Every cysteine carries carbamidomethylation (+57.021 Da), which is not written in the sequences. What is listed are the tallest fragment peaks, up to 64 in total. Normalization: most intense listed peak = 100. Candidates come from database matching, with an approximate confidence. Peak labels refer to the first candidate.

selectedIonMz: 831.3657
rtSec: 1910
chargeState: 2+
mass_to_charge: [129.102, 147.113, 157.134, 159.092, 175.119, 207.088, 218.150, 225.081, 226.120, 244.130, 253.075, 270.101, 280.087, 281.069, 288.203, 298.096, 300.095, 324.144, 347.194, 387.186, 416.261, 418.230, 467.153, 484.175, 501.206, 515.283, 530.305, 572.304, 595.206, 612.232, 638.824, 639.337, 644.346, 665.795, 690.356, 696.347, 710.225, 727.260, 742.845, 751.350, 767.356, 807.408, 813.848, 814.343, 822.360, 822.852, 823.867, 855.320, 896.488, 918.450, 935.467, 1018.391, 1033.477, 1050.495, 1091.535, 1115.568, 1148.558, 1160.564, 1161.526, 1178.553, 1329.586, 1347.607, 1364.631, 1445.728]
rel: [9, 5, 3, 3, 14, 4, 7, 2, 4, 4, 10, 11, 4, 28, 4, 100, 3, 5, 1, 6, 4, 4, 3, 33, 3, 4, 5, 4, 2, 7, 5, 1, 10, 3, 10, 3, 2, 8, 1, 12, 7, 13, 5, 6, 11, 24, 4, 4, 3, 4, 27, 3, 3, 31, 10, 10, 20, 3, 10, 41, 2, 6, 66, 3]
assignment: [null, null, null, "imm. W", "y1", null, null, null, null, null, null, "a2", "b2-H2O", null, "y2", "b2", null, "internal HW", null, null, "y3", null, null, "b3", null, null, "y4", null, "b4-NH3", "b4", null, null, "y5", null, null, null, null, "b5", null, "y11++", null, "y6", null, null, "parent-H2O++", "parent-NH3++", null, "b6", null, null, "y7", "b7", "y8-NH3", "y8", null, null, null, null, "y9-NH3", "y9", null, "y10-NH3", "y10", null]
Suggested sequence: CHWQDQYNNQIR (0.99)
PTMs: only the fixed ones; Explained intensity: 69%; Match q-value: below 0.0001; Species: Nasonia vitripennis; Measured neutral mass: 1660.717 Da
Another precursor seems to contribute: TGLDKGPQVGYEAEAK/2 at m/z 831.92, with y1 at 147.113, y2 at 218.150, y3 at 347.194, b4 at 387.186, y4 at 418.230, b5 at 515.283, b6 at 572.304, y7 at 767.356, b9 at 896.488, y10 at 1091.535, y11 at 1148.558

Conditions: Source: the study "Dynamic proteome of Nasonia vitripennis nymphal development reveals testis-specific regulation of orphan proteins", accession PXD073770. The sample originates from Nasonia vitripennis. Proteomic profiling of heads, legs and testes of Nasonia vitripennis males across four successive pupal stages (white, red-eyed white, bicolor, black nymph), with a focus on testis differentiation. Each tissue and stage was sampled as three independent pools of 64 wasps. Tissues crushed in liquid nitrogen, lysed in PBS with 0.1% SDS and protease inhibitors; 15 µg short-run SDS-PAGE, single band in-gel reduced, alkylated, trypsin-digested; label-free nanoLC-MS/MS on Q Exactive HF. The sample was digested using trypsin. Run on Q Exactive HF.